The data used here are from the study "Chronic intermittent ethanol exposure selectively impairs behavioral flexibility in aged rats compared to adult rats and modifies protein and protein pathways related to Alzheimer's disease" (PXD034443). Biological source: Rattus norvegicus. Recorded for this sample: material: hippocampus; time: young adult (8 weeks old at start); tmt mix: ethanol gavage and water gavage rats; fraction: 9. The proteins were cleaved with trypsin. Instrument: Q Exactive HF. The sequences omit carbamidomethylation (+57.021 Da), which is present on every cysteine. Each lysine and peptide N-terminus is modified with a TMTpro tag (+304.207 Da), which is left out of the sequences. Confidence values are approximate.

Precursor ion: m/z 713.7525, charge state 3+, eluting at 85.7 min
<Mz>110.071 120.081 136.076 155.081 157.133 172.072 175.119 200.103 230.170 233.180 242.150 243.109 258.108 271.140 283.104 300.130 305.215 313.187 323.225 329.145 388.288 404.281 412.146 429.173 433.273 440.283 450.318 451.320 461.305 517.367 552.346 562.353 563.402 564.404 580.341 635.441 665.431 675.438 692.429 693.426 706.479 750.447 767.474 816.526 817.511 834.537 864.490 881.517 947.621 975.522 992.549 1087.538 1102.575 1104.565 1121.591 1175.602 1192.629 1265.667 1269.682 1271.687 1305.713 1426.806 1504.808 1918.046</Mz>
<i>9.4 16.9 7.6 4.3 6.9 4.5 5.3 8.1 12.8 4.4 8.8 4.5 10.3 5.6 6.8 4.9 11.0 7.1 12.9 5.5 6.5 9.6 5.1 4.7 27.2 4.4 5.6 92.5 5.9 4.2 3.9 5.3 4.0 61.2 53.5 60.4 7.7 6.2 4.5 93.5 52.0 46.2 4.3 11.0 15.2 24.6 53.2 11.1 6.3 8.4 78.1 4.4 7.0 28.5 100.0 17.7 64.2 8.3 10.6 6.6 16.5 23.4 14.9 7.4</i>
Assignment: QFLGNQEAIQAAIK
Confidence: 0.99
Alternative assignments: none
Precursor mass error: +0.6 ppm; Backbone bonds with an ion: 13 of 13; Protein match: Phosphoglycerate mutase (Bpgm, Q7TP58); Position in protein: 337-350; Residues whose order the peaks leave open: none
Labelled peaks: F immonium at 120.081 | GN internal at 172.072 | QA internal at 200.103 | IQ internal at 242.150 | NQ internal at 243.109 | QE internal at 258.108 | QAA internal at 271.140 | GNQ internal at 300.130 | cleaved tag at 305.215 | AIQ internal at 313.187 | QEA internal at 329.145 | GNQE internal at 429.173 | b_1 at 433.273 | y_1 at 451.320 | a_2 at 552.346 | y_2 at 564.404 | b_2 at 580.341 | y_3 at 635.441 | a_3 at 665.431 | b_3 at 693.426 | y_4 at 706.479 | b_4 at 750.447 | y_5-NH3 at 817.511 | y_5 at 834.537 | b_5 at 864.490 | y_6 at 947.621 | b_6-NH3 at 975.522 | b_6 at 992.549 | b_7-NH3 at 1104.565 | b_7 at 1121.591 | b_8-NH3 at 1175.602 | b_8 at 1192.629 | b_9 at 1305.713 | b_11 at 1504.808